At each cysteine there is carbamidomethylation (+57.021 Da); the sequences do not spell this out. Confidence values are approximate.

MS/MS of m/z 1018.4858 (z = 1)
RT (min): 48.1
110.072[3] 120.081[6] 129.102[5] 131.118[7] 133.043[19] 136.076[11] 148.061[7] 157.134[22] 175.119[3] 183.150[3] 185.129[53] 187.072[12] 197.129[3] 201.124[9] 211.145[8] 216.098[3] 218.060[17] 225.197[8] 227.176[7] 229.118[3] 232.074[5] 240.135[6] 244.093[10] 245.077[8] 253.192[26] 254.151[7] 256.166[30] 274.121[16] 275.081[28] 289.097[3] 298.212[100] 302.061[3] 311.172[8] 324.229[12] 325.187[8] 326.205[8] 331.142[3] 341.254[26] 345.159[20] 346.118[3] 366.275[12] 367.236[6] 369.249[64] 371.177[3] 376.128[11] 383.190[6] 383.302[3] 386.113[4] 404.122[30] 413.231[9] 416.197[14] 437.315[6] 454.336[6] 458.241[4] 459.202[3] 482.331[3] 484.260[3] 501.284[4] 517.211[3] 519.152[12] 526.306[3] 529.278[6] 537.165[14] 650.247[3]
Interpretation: ALLALCGGED, probability 90%
Intensity explained: 55%
Bonds covered: 4 of 9
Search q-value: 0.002
Protein match: Annexin A6 (Anxa6, P14824)
Organism: Mus musculus
Precursor neutral mass: 1017.479 Da
Residues whose order the peaks leave open: A1-L2, C6-D10
Fragment annotation: 133.043: immonium C(cam); 157.134: a2; 185.129: b2; 244.093: internal GGE; 245.077: y2-H2O; 275.081: internal CGG; 298.212: b3; 331.142: internal LCG; 341.254: a4; 345.159: internal ALC; 369.249: b4; 404.122: internal CGGE; 454.336: a5; 458.241: internal LALC; 482.331: b5; 519.152: y5-H2O; 537.165: y5; 650.247: y6

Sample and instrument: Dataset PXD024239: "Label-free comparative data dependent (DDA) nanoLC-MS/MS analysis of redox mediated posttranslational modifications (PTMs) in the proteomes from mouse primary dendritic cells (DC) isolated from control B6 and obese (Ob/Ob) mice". The sample was sourced from Mus musculus. The study asks whether obesity and type 2 diabetes-like metabolic conditions increase glycation, glycoxidation and carbonylation of proteins in antigen presenting cells. Dendritic cells were isolated from leptin-deficient Ob/Ob mice and age-matched C57BL/6 controls in biological triplicates, and label-free bottom-up proteomics mapped redox-mediated post-translational modifications. Digested with trypsin. Instrument = Q Exactive HF.